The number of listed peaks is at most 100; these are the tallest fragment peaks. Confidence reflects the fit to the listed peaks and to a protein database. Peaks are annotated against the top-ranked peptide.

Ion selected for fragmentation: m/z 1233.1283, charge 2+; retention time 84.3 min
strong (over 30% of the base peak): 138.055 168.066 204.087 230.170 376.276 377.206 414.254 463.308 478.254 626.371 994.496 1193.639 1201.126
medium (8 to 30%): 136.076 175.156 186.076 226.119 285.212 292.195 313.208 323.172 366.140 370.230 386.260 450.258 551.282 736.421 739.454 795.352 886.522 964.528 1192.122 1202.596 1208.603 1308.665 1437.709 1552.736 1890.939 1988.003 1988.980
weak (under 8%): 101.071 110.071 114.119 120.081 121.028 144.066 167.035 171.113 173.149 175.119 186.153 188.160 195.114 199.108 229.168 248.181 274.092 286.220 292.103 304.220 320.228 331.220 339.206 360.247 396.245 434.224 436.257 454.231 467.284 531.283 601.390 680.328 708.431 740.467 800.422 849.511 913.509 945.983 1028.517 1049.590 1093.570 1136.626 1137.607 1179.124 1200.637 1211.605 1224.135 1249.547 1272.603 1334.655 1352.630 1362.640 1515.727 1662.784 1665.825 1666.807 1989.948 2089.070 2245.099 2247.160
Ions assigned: 376.276: y1 +K[TMT6plex], 463.308: y2 +S, 626.371: y3 +Y, 739.454: y4 +L, 886.522: y5 +F, 1049.590: y6 +Y, 1136.626: y7 +S, 1193.639: y8 +G, 1308.665: y9 +D, 1437.709: y10 +E, 1552.736: y11 +D, 1665.825: y12 +L, 1890.939: y14 +PQ, 945.983: y14^2+, 1988.003: y15 +P, 994.496: y15^2+, 377.206: b1 +[TMT6plex]-M[Oxidation], 478.254: b2 +T, 800.422: b5 +PPQ, 913.509: b6 +L, 1028.517: b7 +D, 1272.603: b9 +ED, 414.254: b2-CH4SO, 736.421: b5-CH4SO, 964.528: b7-CH4SO, 1093.570: b8-CH4SO, 1208.603: b9-CH4SO, 1515.727: b12-CH4SO, 1662.784: b13-CH4SO, 450.258: a2, 1201.126: precursor-CH4SO^2+, 323.172: internal PPQ, 339.206: internal PQL, 436.257: internal PPQL, 454.231: internal PQLD, 551.282: internal PPQLD, 680.328: internal PPQLDE, 101.071: Q immonium, 120.081: F immonium, 136.076: Y immonium, 230.170: tag ion
Rank 1: [TMT6plex]-M[Oxidation]TPPQLDEDGSYFLYSK[TMT6plex]
Probability correct: 0.90
Mods: a TMT 6/10/11-plex tag on the N-terminus, oxidation on M1 and a TMT 6/10/11-plex tag on K17; Formula: C106[13C]8H171N21[15N]2O35S; Theoretical neutral mass: 2464.2238 Da; Precursor error: +7.4 ppm; Intensity explained: 59%; Backbone bonds with an ion: 15 of 16

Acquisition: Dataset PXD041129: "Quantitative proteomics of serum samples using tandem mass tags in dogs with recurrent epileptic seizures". Biological source: Canis lupus. Conditions of this sample: material: serum. Proteins were cut into peptides with trypsin. Tandem mass spectra were obtained on Q Exactive.